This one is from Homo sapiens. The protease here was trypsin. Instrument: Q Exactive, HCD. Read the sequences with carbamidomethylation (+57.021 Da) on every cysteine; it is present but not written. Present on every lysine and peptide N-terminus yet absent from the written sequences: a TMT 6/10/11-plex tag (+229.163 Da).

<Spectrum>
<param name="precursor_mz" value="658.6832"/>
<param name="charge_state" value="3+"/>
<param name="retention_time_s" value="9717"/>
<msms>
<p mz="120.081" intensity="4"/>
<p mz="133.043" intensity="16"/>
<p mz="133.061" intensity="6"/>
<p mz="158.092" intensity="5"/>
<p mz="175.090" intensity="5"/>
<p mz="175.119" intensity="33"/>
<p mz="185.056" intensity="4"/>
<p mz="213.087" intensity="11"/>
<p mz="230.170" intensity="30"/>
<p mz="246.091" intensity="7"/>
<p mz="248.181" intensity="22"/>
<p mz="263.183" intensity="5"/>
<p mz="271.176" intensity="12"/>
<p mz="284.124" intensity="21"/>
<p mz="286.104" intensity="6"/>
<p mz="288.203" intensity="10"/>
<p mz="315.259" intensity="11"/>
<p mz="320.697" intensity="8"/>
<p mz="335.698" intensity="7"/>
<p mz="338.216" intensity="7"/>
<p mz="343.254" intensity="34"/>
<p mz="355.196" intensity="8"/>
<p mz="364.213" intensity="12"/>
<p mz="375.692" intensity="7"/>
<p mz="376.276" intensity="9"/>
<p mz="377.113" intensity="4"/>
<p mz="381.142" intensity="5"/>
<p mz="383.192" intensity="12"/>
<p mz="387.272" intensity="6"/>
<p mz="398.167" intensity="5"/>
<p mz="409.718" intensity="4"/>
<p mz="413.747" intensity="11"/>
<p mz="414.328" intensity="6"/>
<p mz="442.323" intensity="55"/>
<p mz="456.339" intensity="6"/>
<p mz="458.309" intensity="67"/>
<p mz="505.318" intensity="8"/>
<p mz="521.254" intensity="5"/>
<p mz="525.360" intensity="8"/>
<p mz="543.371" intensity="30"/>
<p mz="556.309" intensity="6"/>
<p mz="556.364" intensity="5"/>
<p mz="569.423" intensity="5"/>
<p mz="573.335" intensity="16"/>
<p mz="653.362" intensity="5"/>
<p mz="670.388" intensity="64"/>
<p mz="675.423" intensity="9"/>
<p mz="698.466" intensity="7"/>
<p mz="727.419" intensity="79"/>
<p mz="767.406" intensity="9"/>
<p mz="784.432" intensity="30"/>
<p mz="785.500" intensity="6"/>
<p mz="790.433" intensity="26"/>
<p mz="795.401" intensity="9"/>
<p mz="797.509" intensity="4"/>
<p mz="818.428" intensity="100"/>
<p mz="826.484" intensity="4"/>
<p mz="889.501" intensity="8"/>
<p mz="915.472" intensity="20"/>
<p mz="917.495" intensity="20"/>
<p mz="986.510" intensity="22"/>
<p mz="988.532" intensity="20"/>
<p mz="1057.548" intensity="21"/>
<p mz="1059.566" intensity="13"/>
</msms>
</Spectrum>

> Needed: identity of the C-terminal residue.
Arginine, i.e. R.

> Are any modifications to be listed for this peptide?
Negative.

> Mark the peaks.
175.119 is y1+; 288.203 is y2+; 387.272 is y3+; 458.309 is y4+; 573.335 is y5+; 670.388 is y6+; 335.698 is y6++; 784.432 is y7+; 915.472 is y8+; 986.510 is y9+; 1057.548 is y10+; 343.254 is b1+; 442.323 is b2+; 543.371 is b3+; 818.428 is b5+; 917.495 is b6+; 988.532 is b7+; 1059.566 is b8+; 158.092 is y1-NH3+; 271.176 is y2-NH3+; 556.309 is y5-NH3+; 653.362 is y6-NH3+; 767.406 is y7-NH3+; 525.360 is b3-H2O+; 315.259 is a1+; 414.328 is a2+; 790.433 is a5+; 889.501 is a6+; 213.087 is int(PD); 246.091 is int(MN); 284.124 is int(PDA); 377.113 is int(TDC); 383.192 is int(PDAV); 398.167 is int(NPDA); 133.043 is immonium C(cam); 230.170 is tag ion

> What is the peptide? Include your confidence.
LVTDCVAAMNPDAVLR, secure

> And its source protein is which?
3'(2'),5'-bisphosphate nucleotidase 1 (BPNT1, O95861), residues 202 to 217.